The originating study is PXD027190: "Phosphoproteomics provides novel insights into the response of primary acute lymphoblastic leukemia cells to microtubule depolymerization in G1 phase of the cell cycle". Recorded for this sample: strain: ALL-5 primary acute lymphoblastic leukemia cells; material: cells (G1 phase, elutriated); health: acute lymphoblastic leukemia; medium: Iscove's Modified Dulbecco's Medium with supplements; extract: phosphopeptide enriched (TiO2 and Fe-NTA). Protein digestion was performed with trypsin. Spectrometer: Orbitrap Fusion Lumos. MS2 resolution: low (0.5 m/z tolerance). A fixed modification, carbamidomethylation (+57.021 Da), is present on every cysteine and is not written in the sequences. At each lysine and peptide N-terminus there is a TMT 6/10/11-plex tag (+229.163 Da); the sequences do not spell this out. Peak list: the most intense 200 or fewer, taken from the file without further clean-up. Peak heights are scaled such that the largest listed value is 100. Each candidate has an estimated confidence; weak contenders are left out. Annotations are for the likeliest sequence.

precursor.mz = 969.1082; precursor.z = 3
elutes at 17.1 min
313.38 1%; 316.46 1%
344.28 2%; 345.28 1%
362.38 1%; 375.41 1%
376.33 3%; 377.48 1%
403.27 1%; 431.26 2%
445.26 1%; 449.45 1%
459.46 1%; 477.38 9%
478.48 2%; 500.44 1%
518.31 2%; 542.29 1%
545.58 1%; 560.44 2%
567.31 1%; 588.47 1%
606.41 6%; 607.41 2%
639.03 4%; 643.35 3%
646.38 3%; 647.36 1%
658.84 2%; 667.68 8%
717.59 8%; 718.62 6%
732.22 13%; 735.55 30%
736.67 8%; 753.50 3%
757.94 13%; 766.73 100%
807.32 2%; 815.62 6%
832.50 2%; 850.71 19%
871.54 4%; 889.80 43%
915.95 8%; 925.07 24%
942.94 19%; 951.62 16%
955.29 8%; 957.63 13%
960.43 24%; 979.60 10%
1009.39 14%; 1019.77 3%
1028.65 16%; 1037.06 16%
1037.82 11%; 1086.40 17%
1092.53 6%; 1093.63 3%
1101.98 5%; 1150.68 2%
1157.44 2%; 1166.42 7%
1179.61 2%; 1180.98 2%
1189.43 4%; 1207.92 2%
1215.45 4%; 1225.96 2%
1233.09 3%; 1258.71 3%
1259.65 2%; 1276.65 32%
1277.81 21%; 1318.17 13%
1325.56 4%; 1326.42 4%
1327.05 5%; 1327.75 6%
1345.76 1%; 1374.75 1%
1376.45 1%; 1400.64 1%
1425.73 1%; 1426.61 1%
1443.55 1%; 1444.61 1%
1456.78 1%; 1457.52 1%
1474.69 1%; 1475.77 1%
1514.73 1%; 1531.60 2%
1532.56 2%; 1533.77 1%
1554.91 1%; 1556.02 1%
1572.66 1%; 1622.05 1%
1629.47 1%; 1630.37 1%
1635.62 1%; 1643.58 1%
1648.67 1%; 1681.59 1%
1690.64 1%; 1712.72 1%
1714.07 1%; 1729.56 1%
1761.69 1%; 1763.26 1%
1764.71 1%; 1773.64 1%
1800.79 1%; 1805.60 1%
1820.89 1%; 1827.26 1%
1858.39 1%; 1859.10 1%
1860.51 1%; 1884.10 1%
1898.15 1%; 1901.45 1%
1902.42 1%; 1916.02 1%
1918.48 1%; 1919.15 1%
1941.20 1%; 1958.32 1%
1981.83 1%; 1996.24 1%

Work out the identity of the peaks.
{"766.73": "b12-H3PO4^2+", "889.80": "b6", "1276.65": "y9", "735.55": "y4", "960.43": "y15-H3PO4^2+", "1277.81": "y9 13C", "942.94": "y14-H2O^2+", "850.71": "y5", "1086.40": "b17^2+", "1037.06": "b17-H3PO4^2+", "1028.65": "b16^2+", "1009.39": "y15^2+", "732.22": "b11^2+", "979.60": "y6", "477.38": "y2", "955.29": "b15-H2O^2+", "736.67": "y4 13C", "667.68": "b10^2+", "717.59": "y4-H2O", "1166.42": "b19-H3PO4^2+", "606.41": "y3", "1092.53": "y7", "1101.98": "b18-H3PO4^2+", "871.54": "b6-H2O", "639.03": "y9^2+", "1189.43": "y19-H3PO4^2+", "1215.45": "b19^2+", "1019.77": "b16-H2O^2+", "376.33": "y1", "1258.71": "y9-H2O", "646.38": "b4", "1093.63": "y7 13C", "607.41": "y3 13C", "344.28": "b1", "1179.61": "y8", "431.26": "b2", "1150.68": "b18^2+", "518.31": "b3", "1259.65": "y9-H2O 13C", "478.48": "y2 13C", "647.36": "b4 13C", "377.48": "y1 13C"}

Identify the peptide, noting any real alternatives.
NSSQQDNSSRES[Phospho]PSLEDEETK - highly likely, 85% / NSSQQDNS[Phospho]SRESPSLEDEETK - less likely, 10% / NSSQQDNSS[Phospho]RESPSLEDEETK - less likely, 5%

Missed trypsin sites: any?
1 missed: after R10.

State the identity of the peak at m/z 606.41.
m/z 606.41 is labelled y3, which refers to the last 3 residues (ETK), charge 1+.

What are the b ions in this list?
b1, b2, b3, b4, b6, b10, b11, b16, b17, b18 and b19.

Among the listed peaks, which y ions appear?
y1, y2, y3, y4, y5, y6, y7, y8, y9 and y15.